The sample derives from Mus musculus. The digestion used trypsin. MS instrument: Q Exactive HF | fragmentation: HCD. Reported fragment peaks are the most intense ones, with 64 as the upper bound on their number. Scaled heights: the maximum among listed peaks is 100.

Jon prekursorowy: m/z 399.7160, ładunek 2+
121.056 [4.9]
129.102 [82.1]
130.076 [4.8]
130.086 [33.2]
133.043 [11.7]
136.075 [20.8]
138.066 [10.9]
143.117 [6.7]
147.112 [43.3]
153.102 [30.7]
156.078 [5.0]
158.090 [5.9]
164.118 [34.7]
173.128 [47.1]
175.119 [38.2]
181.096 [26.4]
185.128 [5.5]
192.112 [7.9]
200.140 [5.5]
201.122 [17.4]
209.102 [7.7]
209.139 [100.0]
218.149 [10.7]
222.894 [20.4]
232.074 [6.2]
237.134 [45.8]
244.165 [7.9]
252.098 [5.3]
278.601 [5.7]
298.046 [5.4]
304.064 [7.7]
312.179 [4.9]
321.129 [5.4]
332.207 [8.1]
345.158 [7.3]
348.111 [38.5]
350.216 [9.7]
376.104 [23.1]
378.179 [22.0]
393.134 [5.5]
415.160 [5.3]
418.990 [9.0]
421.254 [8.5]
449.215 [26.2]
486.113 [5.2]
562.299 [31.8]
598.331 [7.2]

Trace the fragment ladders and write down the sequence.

A neutral mass of 797.417 Da follows from the precursor at m/z 399.7160 with charge 2+.

Here is the y series, read from the C-terminus and starting from water plus a proton (19.018):
y1 147.112: +128.094 = K
y2 218.149: +71.037 = A
y3 378.179: +160.030 = C(+57.02)
y4 449.215: +71.036 = A
y5 562.299: +113.084 = L/I
MH+ - last y ion: 236.13 = a mass that would fit H + V

b ions, from the N-terminus, starting at a proton (1.007):
b2 237.134: +236.127 = a mass that would fit H + V
b3 350.216: +113.082 = L/I
b4 421.254: +71.038 = A
Interval from the last b ion to the full peptide (MH+ less H2O): 359.16 = a stretch that the mass alone does not identify

Putting the steps together: [236.127 Da]LAC[Carbamidomethyl]AK. This is not a full sequence. L is written for L/I.

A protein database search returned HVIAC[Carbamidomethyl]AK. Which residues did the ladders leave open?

236.127 Da is HV, whose residues add up to 236.127.
Whole peptide: calculated 797.422 Da, measured 797.417.

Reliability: 99%
Peak identities:
209.139: a2
129.102: y1-H2O
237.134: b2
147.112: y1
130.086: y1-NH3
562.299: y5
449.215: y4
378.179: y3
201.122: y2-NH3
133.043: imm. C(cam)
218.149: y2
350.216: b3
421.254: b4
332.207: b3-H2O
345.158: int(IAC[Carbamidomethyl])
232.074: int(AC[Carbamidomethyl])
185.128: int(IA)
200.140: y2-H2O